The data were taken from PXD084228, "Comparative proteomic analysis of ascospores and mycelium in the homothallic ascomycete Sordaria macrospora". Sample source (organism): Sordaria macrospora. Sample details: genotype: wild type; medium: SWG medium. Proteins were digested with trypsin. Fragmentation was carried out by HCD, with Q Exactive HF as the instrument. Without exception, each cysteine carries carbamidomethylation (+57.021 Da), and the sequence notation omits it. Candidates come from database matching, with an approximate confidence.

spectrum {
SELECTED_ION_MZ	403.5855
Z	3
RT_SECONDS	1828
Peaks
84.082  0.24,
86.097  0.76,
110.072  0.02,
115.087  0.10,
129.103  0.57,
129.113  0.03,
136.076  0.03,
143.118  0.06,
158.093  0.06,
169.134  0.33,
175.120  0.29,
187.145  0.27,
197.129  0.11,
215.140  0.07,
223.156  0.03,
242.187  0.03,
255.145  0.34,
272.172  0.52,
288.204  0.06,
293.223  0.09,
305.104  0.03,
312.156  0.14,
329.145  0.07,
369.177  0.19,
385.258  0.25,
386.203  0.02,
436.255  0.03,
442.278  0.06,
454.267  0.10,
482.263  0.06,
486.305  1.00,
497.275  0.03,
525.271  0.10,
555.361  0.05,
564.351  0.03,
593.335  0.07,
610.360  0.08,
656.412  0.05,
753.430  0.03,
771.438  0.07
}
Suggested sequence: LKPVDGITLPR
P(correct): 98%
Mods: none
Calculated mass: 1207.7289 Da
Mass error: +4.8 ppm
Explained intensity: 77%
Bond coverage: 8 of 10
Source protein: nitric oxide dioxygenase (SMACR_05696, A0A8S8ZP45)
Protein's organism: Sordaria macrospora
Cleavage: one end was not made by the enzyme
Residues whose order the peaks leave open: L1-K2, P3-V4
Matched peaks: {"175.12": "y1", "272.17": "y2", "385.26": "y3", "486.31": "y4", "656.41": "y6", "771.44": "y7", "242.19": "b2", "610.36": "b6", "158.09": "y1-NH3", "255.15": "y2-NH3", "753.43": "y7-H2O", "593.34": "b6-NH3", "169.13": "int. PV-CO", "187.15": "int. IT-CO", "197.13": "int. PV", "215.14": "int. IT", "312.16": "int. PVD", "369.18": "int. PVDG", "482.26": "int. PVDGI", "84.08": "immonium K-NH3", "86.10": "immonium L/I", "129.11": "immonium R"}